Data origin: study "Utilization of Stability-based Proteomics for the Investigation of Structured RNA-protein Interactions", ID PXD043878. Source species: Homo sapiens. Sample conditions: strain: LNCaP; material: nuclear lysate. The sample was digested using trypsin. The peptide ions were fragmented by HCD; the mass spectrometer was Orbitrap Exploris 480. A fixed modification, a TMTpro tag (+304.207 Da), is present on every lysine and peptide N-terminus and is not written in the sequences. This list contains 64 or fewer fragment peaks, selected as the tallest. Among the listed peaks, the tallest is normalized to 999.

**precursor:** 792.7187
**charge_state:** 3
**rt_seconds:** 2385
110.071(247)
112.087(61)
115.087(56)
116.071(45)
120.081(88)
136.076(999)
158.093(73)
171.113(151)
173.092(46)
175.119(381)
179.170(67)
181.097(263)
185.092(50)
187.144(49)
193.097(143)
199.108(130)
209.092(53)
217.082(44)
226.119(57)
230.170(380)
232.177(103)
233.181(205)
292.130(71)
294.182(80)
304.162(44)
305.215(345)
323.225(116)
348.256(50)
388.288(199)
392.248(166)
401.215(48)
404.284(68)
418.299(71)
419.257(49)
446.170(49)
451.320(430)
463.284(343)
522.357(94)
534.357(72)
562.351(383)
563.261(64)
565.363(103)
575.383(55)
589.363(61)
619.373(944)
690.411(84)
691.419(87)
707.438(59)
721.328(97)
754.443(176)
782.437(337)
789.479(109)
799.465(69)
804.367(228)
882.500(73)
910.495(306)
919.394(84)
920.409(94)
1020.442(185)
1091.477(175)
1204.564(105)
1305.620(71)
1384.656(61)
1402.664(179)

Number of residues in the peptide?
Residues: 19.

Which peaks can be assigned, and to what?
y1 at 175.119, y2 at 304.162, y4 at 563.261, y6 at 721.328, b1 at 392.248, b2 at 463.284, b3 at 562.351, b4 at 619.373, b5 at 782.437, b6 at 910.495, y1-17 at 158.093, y7-64 at 804.367, y8-64 at 919.394, y9-64 at 1020.442, y10-64 at 1091.477, y11-64 at 1204.564, y13-64 at 1402.664, a3 at 534.357, a5 at 754.443, a6 at 882.500, internal-AV at 171.113, internal-AT at 173.092, internal-PT-18 at 181.097, internal-PT at 199.108, internal-TD at 217.082, internal-QP at 226.119, internal-YQ at 292.130, imm. R-17 at 112.087, imm. Y at 136.076, intact tag at 305.215

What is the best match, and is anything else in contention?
{"SAVGYQPTLATDM(ox)GTMQER": 0.99}